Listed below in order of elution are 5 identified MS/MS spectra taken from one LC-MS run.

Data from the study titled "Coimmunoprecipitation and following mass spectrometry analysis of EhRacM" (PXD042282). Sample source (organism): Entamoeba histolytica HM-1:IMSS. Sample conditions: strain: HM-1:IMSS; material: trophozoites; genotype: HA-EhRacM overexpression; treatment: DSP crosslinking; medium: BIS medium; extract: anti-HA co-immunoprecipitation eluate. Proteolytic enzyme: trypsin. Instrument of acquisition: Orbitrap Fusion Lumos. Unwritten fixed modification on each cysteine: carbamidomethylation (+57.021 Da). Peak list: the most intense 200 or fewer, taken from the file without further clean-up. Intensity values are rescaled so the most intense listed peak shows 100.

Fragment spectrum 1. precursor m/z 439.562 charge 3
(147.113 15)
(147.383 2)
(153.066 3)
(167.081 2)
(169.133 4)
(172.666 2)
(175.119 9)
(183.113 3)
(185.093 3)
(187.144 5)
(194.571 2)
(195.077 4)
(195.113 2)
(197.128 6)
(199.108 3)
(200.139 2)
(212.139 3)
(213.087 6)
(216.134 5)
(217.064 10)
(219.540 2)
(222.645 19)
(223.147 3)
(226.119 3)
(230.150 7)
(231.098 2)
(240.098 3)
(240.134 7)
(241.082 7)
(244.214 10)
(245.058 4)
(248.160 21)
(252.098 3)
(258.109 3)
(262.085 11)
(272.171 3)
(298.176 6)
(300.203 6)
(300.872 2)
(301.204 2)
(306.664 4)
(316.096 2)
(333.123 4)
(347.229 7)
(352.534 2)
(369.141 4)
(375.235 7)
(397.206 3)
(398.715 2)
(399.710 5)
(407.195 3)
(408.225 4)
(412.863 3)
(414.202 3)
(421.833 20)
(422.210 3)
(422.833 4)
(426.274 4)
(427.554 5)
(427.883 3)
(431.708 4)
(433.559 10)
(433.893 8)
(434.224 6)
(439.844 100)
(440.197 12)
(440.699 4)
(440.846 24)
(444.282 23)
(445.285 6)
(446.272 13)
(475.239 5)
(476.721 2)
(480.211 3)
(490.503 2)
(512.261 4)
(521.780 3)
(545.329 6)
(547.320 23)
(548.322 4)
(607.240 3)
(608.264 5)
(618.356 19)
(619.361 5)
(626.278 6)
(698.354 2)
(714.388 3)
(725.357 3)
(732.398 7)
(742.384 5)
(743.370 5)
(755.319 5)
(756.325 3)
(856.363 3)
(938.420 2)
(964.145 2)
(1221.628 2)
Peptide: QEQKEETPVTK (high, 99%)
Calculated mass: 1315.6620 Da
Cleavages seen: 6 of 10
Source protein: Enhancer binding protein-2, putative (EHI_182670, C4LV48)
Interpreted peaks: 147.113 is y1, 248.160 is y2, 347.229 is y3, 444.282 is y4, 222.645 is y4²⁺, 545.329 is y5, 258.109 is b2, 230.150 is y2-H2O, 426.274 is y4-H2O, 240.098 is b2-H2O, 241.082 is b2-NH3, 369.141 is b3-NH3, 626.278 is b5-NH3, 755.319 is b6-NH3, 856.363 is b7-NH3, 476.721 is b8-H2O²⁺, 433.559 is precursor-H2O³⁺, 298.176 is int TPV, 223.147 is y4²⁺+i, 433.893 is precursor-H2O³⁺+i, 434.224 is precursor-H2O³⁺+2i, 445.285 is y4+i, 756.325 is b6-NH3+i
Probable second peptide in the scan: M[Oxidation]NATATVR, 2+, precursor 440.22. Ions: 175.119 is y1, 262.085 is b2, 333.123 is b3, 375.235 is y3, 446.272 is y4, 547.320 is y5, 618.356 is y6, 732.398 is y7

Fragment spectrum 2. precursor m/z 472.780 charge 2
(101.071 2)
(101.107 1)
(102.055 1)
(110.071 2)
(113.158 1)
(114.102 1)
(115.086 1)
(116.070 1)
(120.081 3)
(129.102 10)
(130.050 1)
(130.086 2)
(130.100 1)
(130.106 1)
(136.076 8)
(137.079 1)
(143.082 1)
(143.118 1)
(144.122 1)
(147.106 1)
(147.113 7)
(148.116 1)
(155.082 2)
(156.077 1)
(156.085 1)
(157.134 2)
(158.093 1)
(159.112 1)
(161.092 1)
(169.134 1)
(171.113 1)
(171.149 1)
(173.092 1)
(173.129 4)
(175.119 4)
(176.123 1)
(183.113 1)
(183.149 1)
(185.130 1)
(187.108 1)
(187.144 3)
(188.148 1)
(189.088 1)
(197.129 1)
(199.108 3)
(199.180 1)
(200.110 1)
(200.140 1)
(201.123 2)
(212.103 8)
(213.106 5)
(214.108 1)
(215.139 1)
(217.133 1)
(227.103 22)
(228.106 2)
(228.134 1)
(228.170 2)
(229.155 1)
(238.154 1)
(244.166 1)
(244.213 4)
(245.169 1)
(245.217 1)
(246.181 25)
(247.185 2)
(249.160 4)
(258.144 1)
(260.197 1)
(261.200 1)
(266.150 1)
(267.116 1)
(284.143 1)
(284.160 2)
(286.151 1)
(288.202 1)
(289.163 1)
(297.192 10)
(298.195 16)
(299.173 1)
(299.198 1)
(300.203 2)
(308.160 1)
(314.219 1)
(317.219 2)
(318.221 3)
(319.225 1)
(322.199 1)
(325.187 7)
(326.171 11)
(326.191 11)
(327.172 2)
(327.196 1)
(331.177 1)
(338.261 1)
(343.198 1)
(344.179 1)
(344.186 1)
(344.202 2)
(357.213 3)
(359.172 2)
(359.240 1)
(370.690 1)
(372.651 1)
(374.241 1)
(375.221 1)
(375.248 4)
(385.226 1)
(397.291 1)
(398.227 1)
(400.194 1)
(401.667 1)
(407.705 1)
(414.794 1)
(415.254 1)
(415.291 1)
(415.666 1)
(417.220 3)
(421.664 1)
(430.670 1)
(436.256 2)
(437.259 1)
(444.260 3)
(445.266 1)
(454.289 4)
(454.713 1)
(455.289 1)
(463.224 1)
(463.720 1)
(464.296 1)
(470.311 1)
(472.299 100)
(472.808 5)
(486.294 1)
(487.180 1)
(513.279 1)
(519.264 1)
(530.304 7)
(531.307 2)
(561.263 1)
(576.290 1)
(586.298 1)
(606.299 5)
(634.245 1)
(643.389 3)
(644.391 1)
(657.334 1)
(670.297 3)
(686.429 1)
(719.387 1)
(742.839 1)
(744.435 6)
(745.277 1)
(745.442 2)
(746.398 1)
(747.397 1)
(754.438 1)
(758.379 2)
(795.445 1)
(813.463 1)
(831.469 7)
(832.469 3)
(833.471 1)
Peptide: ISTIIQNR (fairly high, 90%)
Calculated mass: 943.5451 Da
Cleavages seen: 7 of 7
Source protein: Translation initiation factor eIF2B subunit epsilon (EHI_131020, C4LXH0)
Interpreted peaks: 175.119 is y1, 289.163 is y2, 417.220 is y3, 530.304 is y4, 643.389 is y5, 322.199 is y5²⁺, 744.435 is y6, 831.469 is y7, 201.123 is b2, 415.254 is b4, 158.093 is y1-NH3, 400.194 is y3-NH3, 513.279 is y4-NH3, 813.463 is y7-H2O, 183.113 is b2-H2O, 284.160 is b3-H2O, 173.129 is a2, 101.071 is immonium Q, 176.123 is y1+i, 531.307 is y4+i, 644.391 is y5+i, 745.442 is y6+i, 832.469 is y7+i, 833.471 is y7+2i

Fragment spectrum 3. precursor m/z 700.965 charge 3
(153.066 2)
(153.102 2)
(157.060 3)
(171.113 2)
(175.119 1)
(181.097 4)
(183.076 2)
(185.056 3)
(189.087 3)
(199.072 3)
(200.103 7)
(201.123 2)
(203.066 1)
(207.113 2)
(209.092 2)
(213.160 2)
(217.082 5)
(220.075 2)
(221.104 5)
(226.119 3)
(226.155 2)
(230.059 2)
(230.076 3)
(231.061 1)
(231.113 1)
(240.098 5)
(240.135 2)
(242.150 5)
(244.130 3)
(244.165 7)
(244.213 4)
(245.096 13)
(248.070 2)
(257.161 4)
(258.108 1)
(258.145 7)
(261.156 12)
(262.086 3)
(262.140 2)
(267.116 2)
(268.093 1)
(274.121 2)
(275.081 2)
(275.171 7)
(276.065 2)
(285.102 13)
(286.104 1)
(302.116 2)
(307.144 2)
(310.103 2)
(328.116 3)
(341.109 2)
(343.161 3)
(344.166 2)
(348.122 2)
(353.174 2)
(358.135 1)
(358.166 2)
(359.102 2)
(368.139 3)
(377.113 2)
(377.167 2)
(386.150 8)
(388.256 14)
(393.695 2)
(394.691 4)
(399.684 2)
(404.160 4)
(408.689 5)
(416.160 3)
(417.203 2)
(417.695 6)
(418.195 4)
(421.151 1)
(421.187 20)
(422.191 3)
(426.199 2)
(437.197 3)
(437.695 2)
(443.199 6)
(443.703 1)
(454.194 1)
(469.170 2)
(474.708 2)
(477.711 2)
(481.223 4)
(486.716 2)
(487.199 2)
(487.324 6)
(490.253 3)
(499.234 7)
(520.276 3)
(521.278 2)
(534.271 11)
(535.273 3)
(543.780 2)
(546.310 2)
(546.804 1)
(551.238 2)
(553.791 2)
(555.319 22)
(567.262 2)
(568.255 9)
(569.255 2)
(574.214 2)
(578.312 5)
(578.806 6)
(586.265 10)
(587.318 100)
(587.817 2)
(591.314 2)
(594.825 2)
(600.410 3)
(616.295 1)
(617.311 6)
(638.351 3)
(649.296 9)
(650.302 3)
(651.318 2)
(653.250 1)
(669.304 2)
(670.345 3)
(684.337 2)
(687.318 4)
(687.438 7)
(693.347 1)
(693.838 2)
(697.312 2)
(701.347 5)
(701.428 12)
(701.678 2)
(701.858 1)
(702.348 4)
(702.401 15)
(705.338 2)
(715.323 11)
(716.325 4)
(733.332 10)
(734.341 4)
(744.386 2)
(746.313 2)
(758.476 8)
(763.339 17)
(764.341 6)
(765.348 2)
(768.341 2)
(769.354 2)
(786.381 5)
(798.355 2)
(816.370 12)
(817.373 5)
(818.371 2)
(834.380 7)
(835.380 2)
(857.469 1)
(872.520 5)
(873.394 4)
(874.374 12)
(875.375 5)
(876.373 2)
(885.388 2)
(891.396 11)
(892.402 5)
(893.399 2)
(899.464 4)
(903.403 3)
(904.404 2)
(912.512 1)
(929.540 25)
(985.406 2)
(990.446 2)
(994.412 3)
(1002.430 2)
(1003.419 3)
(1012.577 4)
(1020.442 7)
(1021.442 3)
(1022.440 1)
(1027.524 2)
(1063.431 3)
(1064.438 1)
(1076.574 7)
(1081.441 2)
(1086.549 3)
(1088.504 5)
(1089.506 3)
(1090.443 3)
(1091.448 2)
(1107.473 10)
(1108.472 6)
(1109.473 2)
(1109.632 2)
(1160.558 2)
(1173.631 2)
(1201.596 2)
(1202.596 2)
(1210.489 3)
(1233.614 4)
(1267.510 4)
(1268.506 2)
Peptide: M[Oxidation]HTLSFTCSEQNDLCNK (high, 99%)
Calculated mass: 2099.8711 Da
Cleavages seen: 14 of 16
Source protein: Thioredoxin, putative (EHI_021560, C4M067)
Interpreted peaks: 261.156 is y2, 421.187 is y3, 534.271 is y4, 649.296 is y5, 763.339 is y6, 891.396 is y7, 1020.442 is y8, 1107.473 is y9, 1267.510 is y10, 285.102 is b2, 386.150 is b3, 499.234 is b4, 586.265 is b5, 733.332 is b6, 834.380 is b7, 417.695 is b7²⁺, 994.412 is b8, 1081.441 is b9, 1210.489 is b10, 244.130 is y2-NH3, 404.160 is y3-NH3, 746.313 is y6-NH3, 873.394 is y7-H2O, 874.374 is y7-NH3, 437.197 is y7-H2O²⁺, 1002.430 is y8-H2O, 1003.419 is y8-NH3, 1090.443 is y9-NH3, 221.104 is b2-CH4SO, 368.139 is b3-H2O, 481.223 is b4-H2O, 568.255 is b5-H2O, 715.323 is b6-H2O, 358.166 is b6-H2O²⁺, 816.370 is b7-H2O, 408.689 is b7-H2O²⁺, 1063.431 is b9-H2O, 705.338 is a6, 343.161 is int NDL, 358.135 is int QND, 359.102 is int CSE-H2O, 377.113 is int CSE, 286.104 is b2+i, 418.195 is b7²⁺+i, 422.191 is y3+i, 437.695 is y7-H2O²⁺+i, 535.273 is y4+i, 569.255 is b5-H2O+i, 650.302 is y5+i, 716.325 is b6-H2O+i, 734.341 is b6+i, 764.341 is y6+i, 765.348 is y6+2i, 817.373 is b7-H2O+i, 818.371 is b7-H2O+2i, 835.380 is b7+i, 875.375 is y7-NH3+i, 876.373 is y7-NH3+2i, 892.402 is y7+i, 893.399 is y7+2i, 1021.442 is y8+i, 1022.440 is y8+2i, 1064.438 is b9-H2O+i, 1091.448 is y9-NH3+i, 1108.472 is y9+i, 1109.473 is y9+2i, 1268.506 is y10+i

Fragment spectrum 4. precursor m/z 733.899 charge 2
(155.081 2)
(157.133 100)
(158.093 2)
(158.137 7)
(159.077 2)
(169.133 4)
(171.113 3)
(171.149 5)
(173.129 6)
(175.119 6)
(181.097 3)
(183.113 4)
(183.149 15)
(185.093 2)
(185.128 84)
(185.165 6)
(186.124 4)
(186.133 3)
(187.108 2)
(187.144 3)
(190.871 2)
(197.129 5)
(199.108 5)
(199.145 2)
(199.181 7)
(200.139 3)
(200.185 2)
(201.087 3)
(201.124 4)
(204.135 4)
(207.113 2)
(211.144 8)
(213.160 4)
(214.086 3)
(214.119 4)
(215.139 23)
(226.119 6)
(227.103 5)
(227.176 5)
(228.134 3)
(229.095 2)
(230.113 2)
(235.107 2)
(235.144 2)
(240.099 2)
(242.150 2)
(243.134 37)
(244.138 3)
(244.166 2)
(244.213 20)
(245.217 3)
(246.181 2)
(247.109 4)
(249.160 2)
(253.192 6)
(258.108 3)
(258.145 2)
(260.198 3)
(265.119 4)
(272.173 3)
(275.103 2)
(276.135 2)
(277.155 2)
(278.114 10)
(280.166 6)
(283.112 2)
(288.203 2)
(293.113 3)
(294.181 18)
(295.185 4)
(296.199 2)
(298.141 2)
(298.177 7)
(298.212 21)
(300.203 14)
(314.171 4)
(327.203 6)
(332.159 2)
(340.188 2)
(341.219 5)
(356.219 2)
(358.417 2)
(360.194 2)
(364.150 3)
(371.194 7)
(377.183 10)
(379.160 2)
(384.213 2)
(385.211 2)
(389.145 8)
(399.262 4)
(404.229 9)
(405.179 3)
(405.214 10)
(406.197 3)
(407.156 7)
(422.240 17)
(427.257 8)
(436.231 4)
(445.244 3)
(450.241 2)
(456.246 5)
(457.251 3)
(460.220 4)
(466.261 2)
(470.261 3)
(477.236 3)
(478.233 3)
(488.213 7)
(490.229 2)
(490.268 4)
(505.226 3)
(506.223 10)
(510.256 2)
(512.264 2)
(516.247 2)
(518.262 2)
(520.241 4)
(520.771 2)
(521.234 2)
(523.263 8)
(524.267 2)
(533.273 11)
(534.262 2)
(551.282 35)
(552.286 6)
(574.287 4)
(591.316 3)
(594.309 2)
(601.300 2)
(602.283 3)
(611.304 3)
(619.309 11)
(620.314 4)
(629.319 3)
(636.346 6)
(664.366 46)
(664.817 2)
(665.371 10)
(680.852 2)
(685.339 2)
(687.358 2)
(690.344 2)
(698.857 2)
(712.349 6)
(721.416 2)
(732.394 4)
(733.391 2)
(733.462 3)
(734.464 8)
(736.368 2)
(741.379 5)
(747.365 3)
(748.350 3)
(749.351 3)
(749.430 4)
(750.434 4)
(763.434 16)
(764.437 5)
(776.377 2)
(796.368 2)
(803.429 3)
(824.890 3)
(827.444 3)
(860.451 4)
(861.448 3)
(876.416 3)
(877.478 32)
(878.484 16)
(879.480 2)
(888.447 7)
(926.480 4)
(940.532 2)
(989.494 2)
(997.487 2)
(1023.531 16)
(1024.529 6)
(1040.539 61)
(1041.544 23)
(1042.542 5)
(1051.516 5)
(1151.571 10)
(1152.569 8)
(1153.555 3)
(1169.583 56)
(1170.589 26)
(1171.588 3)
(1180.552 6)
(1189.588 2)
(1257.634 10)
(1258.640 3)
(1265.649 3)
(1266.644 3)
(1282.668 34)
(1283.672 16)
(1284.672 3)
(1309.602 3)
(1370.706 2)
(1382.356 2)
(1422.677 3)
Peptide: AIIEYNVLEQFK (high, 99%)
Calculated mass: 1465.7817 Da
Cleavages seen: 9 of 11
Source protein: Thioredoxin, putative (EHI_027550, C4M1U3)
Interpreted peaks: 294.181 is y2, 422.240 is y3, 551.282 is y4, 664.366 is y5, 763.434 is y6, 877.478 is y7, 1040.539 is y8, 520.771 is y8²⁺, 1169.583 is y9, 1282.668 is y10, 185.128 is b2, 298.212 is b3, 427.257 is b4, 803.429 is b7, 277.155 is y2-NH3, 404.229 is y3-H2O, 405.214 is y3-NH3, 533.273 is y4-H2O, 860.451 is y7-NH3, 512.264 is y8-NH3²⁺, 1151.571 is y9-H2O, 1265.649 is y10-NH3, 157.133 is a2, 399.262 is a4, 185.165 is int VL-CO, 186.124 is int NV-CO, 199.181 is int II-CO, 213.160 is int VL, 214.119 is int NV, 215.139 is int IE-CO, 227.176 is int II, 230.113 is int EQ-CO, 240.099 is int EQ-H2O, 243.134 is int IE, 258.108 is int EQ, 265.119 is int EY-CO, 275.103 is int EY-H2O, 276.135 is int QF, 278.114 is int YN, 293.113 is int EY, 327.203 is int NVL, 356.219 is int IIE, 371.194 is int LEQ, 377.183 is int YNV, 389.145 is int EYN-H2O, 405.179 is int EQF, 406.197 is int IEY, 407.156 is int EYN, 456.246 is int NVLE, 470.261 is int VLEQ, 490.268 is int YNVL, 506.223 is int EYNV, 518.262 is int LEQF, 520.241 is int IEYN, 158.137 is a2+i, 186.133 is b2+i, 200.185 is int II-CO+i, 244.138 is int IE+i, 295.185 is y2+i, 457.251 is int NVLE+i, 552.286 is y4+i, 665.371 is y5+i, 764.437 is y6+i, 861.448 is y7-NH3+i, 878.484 is y7+i, 1041.544 is y8+i, 1042.542 is y8+2i, 1152.569 is y9-H2O+i, 1170.589 is y9+i, 1171.588 is y9+2i, 1266.644 is y10-NH3+i, 1283.672 is y10+i, 1284.672 is y10+2i
Probable second peptide in the scan: DGSLNYVNENDEVLISGFGR, 3+, precursor 733.35. Ions: 175.119 is y1, 436.231 is y4, 523.263 is y5, 636.346 is y6, 749.351 is b7, 749.430 is y7

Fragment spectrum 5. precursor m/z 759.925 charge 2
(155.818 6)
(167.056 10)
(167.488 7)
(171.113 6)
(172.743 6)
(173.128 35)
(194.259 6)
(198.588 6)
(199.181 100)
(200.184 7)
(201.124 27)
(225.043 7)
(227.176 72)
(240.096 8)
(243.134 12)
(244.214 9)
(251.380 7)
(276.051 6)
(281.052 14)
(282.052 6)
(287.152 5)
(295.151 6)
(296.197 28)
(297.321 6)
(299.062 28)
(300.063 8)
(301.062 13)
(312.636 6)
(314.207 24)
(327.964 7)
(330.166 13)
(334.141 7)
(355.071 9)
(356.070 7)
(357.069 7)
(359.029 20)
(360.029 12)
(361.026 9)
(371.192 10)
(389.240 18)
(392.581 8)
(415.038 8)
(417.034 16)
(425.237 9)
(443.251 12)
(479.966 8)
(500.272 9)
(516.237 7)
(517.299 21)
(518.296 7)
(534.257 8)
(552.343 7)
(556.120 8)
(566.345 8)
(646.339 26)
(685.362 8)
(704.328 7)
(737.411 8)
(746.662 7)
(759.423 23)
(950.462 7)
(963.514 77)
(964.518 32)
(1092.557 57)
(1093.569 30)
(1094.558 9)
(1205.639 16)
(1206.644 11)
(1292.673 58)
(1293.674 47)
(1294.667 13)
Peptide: ILSLEGFIEQLEK (high, 99%)
Calculated mass: 1517.8341 Da
Cleavages seen: 7 of 12
Source protein: Histone acetyltransferase type B catalytic subunit (EHI_073570, C4LXL7)
Interpreted peaks: 389.240 is y3, 517.299 is y4, 646.339 is y5, 963.514 is y8, 1092.557 is y9, 1205.639 is y10, 1292.673 is y11, 227.176 is b2, 314.207 is b3, 500.272 is y4-NH3, 296.197 is b3-H2O, 199.181 is a2, 173.128 is int LS-CO, 201.124 is int LS, 243.134 is int LE, 330.166 is int SLE, 334.141 is int EGF, 371.192 is int IEQ, 443.251 is int LSLE, 200.184 is a2+i, 964.518 is y8+i, 1093.569 is y9+i, 1206.644 is y10+i, 1293.674 is y11+i, 1294.667 is y11+2i